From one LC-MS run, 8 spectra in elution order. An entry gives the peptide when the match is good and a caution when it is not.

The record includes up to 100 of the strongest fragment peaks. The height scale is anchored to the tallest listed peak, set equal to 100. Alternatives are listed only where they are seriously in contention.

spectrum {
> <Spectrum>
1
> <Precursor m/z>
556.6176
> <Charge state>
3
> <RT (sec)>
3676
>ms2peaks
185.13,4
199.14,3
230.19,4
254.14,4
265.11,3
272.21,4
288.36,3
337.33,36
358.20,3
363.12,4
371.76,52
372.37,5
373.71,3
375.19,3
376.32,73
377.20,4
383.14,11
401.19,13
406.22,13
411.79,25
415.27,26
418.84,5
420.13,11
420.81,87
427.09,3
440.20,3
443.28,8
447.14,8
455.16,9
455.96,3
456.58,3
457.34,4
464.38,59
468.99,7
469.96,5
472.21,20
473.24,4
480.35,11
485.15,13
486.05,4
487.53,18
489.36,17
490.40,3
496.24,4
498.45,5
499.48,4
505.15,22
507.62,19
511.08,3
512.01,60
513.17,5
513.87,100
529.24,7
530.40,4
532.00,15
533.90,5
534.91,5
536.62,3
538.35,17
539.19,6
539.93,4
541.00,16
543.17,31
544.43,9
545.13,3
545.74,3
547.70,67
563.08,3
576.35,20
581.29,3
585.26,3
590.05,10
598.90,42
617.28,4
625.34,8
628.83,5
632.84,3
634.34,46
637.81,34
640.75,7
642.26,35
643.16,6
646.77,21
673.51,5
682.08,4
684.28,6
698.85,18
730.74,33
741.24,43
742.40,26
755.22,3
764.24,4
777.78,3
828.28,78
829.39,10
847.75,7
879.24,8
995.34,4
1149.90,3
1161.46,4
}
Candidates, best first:
1. [Acetyl]-AASEAAVVSS[Phospho]PSLK[TMT6plex] (prob. 99%)
Modified residues: acetylation on the N-terminus, phosphorylation on S10 and a TMT 6/10/11-plex tag on K14; Error: -4.3 ppm; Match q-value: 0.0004; Source protein: Pseudouridylate synthase TRUB1 (TRUB1, Q8WWH5); Position in protein: 2-15; Order not fixed by the main ion series: A1-A2
Ions assigned:
185.13  b2
337.33  y4 2+
376.32  y1
377.20  y1 isotope
383.14  b4-H2O
401.19  b4
420.81  y5 2+
464.38  y6 2+
472.21  b5
473.24  b5 isotope
489.36  y2
490.40  y2 isotope
513.87  y7 2+
543.17  b6
576.35  y3
590.05  y9-H2O 2+ or b12 2+
598.90  y9 2+
634.34  y10 2+
637.81  b13-H2O 2+
642.26  b7
643.16  b7 isotope
646.77  b13 2+
673.51  y4
698.85  y11 2+
741.24  b8
828.28  b9
995.34  b10

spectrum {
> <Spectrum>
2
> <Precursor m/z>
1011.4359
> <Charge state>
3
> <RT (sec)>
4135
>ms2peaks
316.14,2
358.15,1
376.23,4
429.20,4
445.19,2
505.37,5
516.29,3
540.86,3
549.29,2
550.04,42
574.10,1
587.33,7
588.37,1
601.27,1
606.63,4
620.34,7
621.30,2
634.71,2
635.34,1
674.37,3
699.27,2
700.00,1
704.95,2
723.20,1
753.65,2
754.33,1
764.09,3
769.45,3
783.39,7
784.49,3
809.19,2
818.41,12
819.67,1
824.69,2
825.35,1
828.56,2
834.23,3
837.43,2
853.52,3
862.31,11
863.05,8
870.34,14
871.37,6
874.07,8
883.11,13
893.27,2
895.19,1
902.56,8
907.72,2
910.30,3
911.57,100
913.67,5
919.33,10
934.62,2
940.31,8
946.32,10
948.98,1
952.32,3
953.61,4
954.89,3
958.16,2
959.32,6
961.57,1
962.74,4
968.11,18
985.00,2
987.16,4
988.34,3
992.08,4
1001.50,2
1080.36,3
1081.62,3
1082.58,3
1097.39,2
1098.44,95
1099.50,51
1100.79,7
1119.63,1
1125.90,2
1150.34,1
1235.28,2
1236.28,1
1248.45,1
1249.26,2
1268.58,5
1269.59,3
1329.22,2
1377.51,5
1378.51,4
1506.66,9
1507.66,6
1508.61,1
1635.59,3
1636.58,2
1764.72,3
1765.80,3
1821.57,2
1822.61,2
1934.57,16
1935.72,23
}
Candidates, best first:
1. [TMT6plex]-QASASYDS[Phospho]EEEEEGLPMSYDEK[TMT6plex] (prob. 95%)
Modified residues: a TMT 6/10/11-plex tag on the N-terminus, phosphorylation on S8 and a TMT 6/10/11-plex tag on K22; Error: -2.5 ppm; Source protein: Bromodomain-containing protein 3 (BRD3, Q15059); Position in protein: 556-577; Order not fixed by the main ion series: Q1-A2, Y6-D7, S8-E10
Ions assigned:
376.23  y1
429.20  b2
505.37  y2
516.29  b3
550.04  y7 2+
587.33  b4
588.37  b4 isotope
620.34  y3
621.30  y3 isotope
674.37  b5
764.09  y11 2+
769.45  b12-H3PO4 2+
783.39  y4
784.49  y4 isotope
818.41  b12 2+
828.56  y12 2+
862.31  b14-H3PO4 2+
870.34  y5
871.37  y5 isotope
883.11  b13 2+
902.56  b14-H2O 2+
911.57  b14 2+
919.33  b15-H3PO4 2+
952.32  b7
968.11  b15 2+
992.08  y15-H3PO4 2+
1001.50  y6
1098.44  y7 or y16 2+
1268.58  y9
1269.59  y9 isotope
1377.51  b10
1378.51  b10 isotope
1506.66  b11
1507.66  b11 isotope
1635.59  b12
1636.58  b12 isotope
1764.72  b13
1765.80  b13 isotope
1821.57  b14
1822.61  b14 isotope
1934.57  b15
1935.72  b15 isotope

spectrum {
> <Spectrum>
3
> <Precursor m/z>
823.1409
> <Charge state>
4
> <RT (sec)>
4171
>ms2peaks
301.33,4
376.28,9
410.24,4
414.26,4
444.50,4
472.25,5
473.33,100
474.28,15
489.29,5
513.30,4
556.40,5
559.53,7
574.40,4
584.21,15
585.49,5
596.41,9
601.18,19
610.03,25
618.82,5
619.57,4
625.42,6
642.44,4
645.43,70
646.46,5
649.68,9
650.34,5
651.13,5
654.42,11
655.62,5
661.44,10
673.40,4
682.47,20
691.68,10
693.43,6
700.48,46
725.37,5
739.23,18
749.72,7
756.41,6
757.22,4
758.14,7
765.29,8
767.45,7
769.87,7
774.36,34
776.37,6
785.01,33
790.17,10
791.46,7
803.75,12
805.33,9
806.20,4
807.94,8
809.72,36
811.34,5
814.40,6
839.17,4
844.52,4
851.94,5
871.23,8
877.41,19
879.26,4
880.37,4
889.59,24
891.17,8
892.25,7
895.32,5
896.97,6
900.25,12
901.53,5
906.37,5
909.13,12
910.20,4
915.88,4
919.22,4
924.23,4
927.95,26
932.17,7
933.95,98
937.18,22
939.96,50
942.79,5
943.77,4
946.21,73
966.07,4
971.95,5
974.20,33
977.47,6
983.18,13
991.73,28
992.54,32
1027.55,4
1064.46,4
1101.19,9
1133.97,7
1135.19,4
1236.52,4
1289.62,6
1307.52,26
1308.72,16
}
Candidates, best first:
1. [TMT6plex]-TLS[Phospho]PTPASATAPTSQGIPTS[Phospho]DEESTPK[TMT6plex] (prob. 60%)
2. [TMT6plex]-TLS[Phospho]PTPASATAPTSQGIPT[Phospho]SDEESTPK[TMT6plex] (prob. 15%)
3. [TMT6plex]-TLSPT[Phospho]PASATAPTSQGIPTS[Phospho]DEESTPK[TMT6plex] (prob. 5%)
4. none of these (prob. 20%)
Too few site-determining ions to place the modification firmly.
Source protein: Inner centromere protein (INCENP, Q9NQS7); Position in protein: 195-221
Ions assigned (best match):
376.28  y1
473.33  y2
474.28  y2 isotope
513.30  b3-H3PO4
556.40  y3-H2O
574.40  y3
601.18  y8 2+
661.44  y4
700.48  y10 2+
889.59  b16 2+
901.53  y6-H2O
906.37  b6
937.18  b17-H2O 2+
946.21  b17 2+
977.47  b7
983.18  y16-H2O 2+
991.73  y16 2+
1027.55  y17 2+
1236.52  b10
1289.62  b11-H2O
1307.52  b11
1308.72  b11 isotope

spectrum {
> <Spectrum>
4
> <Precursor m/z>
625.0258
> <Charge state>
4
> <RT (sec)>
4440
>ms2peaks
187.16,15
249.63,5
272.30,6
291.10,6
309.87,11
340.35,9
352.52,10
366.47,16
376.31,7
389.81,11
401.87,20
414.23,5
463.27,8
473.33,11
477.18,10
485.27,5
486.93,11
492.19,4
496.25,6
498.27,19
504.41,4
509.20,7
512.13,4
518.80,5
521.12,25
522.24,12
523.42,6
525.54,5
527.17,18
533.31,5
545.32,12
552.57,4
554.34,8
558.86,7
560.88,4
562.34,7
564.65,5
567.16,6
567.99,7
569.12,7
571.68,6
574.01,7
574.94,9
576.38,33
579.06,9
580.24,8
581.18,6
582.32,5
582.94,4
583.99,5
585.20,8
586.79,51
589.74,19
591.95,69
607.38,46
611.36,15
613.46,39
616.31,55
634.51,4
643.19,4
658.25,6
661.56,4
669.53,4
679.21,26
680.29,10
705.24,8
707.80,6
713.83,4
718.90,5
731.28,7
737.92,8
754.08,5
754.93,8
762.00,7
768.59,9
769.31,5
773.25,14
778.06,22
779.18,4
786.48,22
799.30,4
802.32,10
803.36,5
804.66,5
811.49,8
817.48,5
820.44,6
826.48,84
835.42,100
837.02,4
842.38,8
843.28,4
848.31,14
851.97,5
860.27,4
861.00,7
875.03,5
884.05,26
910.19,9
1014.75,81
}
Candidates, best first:
1. [TMT6plex]-YQPLAS[Phospho]TASDNDFVT[Phospho]PEPR (prob. 60%)
2. [TMT6plex]-YQPLAST[Phospho]ASDNDFVT[Phospho]PEPR (prob. 15%)
3. [TMT6plex]-YQPLASTAS[Phospho]DNDFVT[Phospho]PEPR (prob. 10%)
Too few site-determining ions to place the modification firmly.
Source protein: Condensin complex subunit 1 (NCAPD2, Q15021); Position in protein: 1325-1343
Ions assigned (best match):
389.81  y6 2+
463.27  y7 2+
498.27  y4
521.12  b2
679.21  y5
731.28  b4
778.06  y6 or b12-H2O 2+
802.32  b5
803.36  b5 isotope
848.31  y14 2+
884.05  y15 2+
910.19  b14 2+

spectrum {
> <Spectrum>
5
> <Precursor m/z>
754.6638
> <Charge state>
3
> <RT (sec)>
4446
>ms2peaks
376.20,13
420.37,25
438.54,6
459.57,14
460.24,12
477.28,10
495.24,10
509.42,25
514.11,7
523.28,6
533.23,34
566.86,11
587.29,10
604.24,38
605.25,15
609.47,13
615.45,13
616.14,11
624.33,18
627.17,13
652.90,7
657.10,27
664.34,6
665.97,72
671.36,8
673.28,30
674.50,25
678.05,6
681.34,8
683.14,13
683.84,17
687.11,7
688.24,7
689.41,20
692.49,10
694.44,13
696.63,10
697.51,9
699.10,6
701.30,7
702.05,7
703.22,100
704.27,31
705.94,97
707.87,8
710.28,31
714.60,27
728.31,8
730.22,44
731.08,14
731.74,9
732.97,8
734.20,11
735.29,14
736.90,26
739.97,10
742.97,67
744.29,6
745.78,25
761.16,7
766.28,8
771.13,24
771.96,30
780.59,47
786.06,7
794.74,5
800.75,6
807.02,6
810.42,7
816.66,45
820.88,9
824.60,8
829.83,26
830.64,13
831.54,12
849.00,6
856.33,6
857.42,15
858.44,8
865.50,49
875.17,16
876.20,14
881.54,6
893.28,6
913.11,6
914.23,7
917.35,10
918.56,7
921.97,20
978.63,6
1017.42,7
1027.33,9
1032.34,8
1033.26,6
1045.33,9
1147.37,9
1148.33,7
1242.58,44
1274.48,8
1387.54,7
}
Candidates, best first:
1. [TMT6plex]-HS[Phospho]NSNS[Phospho]VDDTIVALNMR (prob. 60%)
2. [TMT6plex]-HSNS[Phospho]NS[Phospho]VDDTIVALNMR (prob. 35%)
Too few site-determining ions to place the modification firmly.
Source protein: Nuclear pore complex protein Nup98-Nup96 (NUP98, P52948); Position in protein: 678-694
Ions assigned (best match):
376.20  b5-H3PO4 2+
420.37  y3
459.57  y8 2+ or b6-H3PO4 2+
509.42  b7-H3PO4 2+
533.23  y4
566.86  b8-H3PO4 2+
587.29  y5-NH3
604.24  y5
605.25  y5 isotope
616.14  b8 2+
673.28  b9 2+
703.22  y6
704.27  y6 isotope
735.29  b4
780.59  b11 2+
816.66  y7 or b13-H3PO4 2+
820.88  b12-H2O 2+
829.83  b12 2+
865.50  b13 2+
917.35  y8
921.97  b14 2+
1017.42  b7-H3PO4
1032.34  y9
1033.26  y9 isotope
1147.37  y10
1148.33  y10 isotope

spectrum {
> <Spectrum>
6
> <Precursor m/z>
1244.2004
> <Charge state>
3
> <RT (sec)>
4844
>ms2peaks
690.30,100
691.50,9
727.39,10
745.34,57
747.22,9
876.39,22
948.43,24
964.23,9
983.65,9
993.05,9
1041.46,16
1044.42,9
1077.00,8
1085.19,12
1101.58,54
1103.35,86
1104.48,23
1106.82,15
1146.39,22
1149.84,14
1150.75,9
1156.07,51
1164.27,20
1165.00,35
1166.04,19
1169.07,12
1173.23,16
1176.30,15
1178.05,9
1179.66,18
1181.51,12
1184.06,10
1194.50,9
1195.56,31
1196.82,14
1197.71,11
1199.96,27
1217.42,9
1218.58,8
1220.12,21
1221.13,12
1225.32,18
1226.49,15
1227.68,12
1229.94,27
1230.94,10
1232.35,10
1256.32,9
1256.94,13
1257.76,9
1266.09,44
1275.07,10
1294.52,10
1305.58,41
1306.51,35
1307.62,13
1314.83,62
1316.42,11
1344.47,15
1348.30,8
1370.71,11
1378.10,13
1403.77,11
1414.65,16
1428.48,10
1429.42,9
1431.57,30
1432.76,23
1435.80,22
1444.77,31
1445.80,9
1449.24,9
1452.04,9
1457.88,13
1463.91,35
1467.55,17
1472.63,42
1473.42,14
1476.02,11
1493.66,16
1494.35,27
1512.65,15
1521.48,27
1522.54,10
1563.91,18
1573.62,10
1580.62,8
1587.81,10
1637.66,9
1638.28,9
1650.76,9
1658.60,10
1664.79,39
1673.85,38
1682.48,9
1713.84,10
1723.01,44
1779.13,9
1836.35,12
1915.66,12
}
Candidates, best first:
1. [TMT6plex]-EESDWPASGSSS[Phospho]PLRGESAADSDGWDSAPSDLR (prob. 70%)
2. [TMT6plex]-EESDWPASGSS[Phospho]SPLRGESAADSDGWDSAPSDLR (prob. 10%)
3. [TMT6plex]-EESDWPAS[Phospho]GSSSPLRGESAADSDGWDSAPSDLR (prob. 10%)
4. [TMT6plex]-EESDWPASGS[Phospho]SSPLRGESAADSDGWDSAPSDLR (prob. 5%)
Too few site-determining ions to place the modification firmly.
Source protein: PHD finger protein 23 (PHF23, Q9BUL5); Position in protein: 53-85
Ions assigned (best match):
690.30  b4
727.39  y7-H2O
745.34  y7
876.39  b5
948.43  b15 2+
1041.46  b17 2+
1044.42  b7
1085.19  b18 2+
1101.58  y21 2+
1103.35  y10
1104.48  y10 isotope
1156.07  b20 2+
1165.00  b21-H3PO4 2+
1179.66  y23-H3PO4 2+
1256.94  b22 2+
1305.58  y12
1306.51  y12 isotope
1314.83  b23 2+
1428.48  y28 2+
1431.57  b12-H3PO4
1432.76  b12-H3PO4 isotope
1444.77  b26-H3PO4 2+
1493.66  b26 2+
1521.48  y29 2+
1664.79  b30 2+

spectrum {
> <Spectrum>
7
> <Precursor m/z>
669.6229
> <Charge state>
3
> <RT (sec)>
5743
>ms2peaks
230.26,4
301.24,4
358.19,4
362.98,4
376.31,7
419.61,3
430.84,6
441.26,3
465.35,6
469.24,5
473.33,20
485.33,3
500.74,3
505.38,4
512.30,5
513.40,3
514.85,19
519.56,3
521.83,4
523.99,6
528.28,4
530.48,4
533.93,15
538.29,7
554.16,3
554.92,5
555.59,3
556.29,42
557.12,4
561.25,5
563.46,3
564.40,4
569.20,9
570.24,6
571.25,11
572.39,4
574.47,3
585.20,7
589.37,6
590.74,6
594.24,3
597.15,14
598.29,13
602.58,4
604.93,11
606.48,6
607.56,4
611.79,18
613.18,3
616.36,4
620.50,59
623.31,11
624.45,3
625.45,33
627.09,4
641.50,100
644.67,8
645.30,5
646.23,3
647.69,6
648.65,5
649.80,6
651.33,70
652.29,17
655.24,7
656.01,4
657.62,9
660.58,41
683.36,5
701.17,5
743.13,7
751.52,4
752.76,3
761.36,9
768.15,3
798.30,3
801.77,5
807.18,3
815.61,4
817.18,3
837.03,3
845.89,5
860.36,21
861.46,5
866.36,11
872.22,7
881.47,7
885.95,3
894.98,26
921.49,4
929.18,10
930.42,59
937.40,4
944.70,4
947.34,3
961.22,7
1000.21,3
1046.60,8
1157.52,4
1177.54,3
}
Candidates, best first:
1. [TMT6plex]-AMESLVSVMT[Phospho]DEEGAE (prob. 90%)
Modified residues: a TMT 6/10/11-plex tag on the N-terminus and phosphorylation on T10; Error: +0.2 ppm; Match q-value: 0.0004; Order not fixed by the main ion series: M2-E3, S4-L5, T10-D11
Ions assigned:
301.24  b1
514.85  b8-H2O 2+
533.93  y5
561.25  b3
761.36  b5
860.36  b6
861.46  b6 isotope
866.36  b13 2+
894.98  b14 2+
930.42  b15 2+
947.34  b7
961.22  y8
1046.60  b8
1177.54  b9

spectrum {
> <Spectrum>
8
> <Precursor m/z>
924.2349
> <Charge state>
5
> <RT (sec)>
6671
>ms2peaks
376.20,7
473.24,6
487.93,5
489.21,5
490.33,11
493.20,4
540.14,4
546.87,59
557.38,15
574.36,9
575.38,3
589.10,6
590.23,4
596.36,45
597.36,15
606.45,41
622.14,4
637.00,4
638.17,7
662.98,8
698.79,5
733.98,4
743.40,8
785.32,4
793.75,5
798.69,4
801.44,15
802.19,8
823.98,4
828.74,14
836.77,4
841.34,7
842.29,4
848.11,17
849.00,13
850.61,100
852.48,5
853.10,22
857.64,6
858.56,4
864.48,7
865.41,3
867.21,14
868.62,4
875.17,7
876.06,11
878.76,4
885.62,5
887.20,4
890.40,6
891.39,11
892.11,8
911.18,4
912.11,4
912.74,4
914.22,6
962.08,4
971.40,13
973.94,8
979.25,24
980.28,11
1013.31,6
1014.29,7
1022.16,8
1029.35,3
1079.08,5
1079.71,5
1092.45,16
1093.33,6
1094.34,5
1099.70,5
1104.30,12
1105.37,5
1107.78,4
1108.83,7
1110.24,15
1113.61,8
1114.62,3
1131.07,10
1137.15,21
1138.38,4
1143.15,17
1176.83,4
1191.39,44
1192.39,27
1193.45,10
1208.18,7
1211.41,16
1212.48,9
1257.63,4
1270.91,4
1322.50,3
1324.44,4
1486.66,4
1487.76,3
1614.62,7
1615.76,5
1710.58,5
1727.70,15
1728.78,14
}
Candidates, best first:
1. [TMT6plex]-SESGEEMLVPFQDTPVEVEQNTELPDYLPEDES[Phospho]PTK[TMT6plex] (prob. 98%)
Modified residues: a TMT 6/10/11-plex tag on the N-terminus, phosphorylation on S33 and a TMT 6/10/11-plex tag on K36; Error: +1.0 ppm; Source protein: Armadillo repeat-containing protein 1 (ARMC1, Q9NVT9); Position in protein: 214-249; Order not fixed by the main ion series: S1-E6, P10-E19, Q20-T22, E23-L24, P25-Y27, P29-S33, P34-T35
Ions assigned:
376.20  y1
546.87  b8 2+
574.36  y3
575.38  y3 isotope
596.36  b9 2+
606.45  y8 2+
662.98  y9 2+
801.44  y12-H3PO4 2+
848.11  b6
850.61  y12 2+
971.40  y14 2+
979.25  b7
980.28  b7 isotope
1092.45  b8
1093.33  b8 isotope
1143.15  y17 2+
1191.39  b9
1192.39  b9 isotope
1211.41  y8
1212.48  y8 isotope
1324.44  y9

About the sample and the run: The sample material stems from Homo sapiens. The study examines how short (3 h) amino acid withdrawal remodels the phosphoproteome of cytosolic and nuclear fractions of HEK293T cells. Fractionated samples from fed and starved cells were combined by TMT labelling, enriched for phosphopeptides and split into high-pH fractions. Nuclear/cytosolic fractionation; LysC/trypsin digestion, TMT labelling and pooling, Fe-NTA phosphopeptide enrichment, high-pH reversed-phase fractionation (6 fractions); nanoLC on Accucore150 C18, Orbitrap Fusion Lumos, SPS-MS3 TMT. Proteolytic enzyme: trypsin. The instrument was Orbitrap Fusion Lumos, and the fragmentation method was CID. MS2 resolution: low (0.5 m/z tolerance).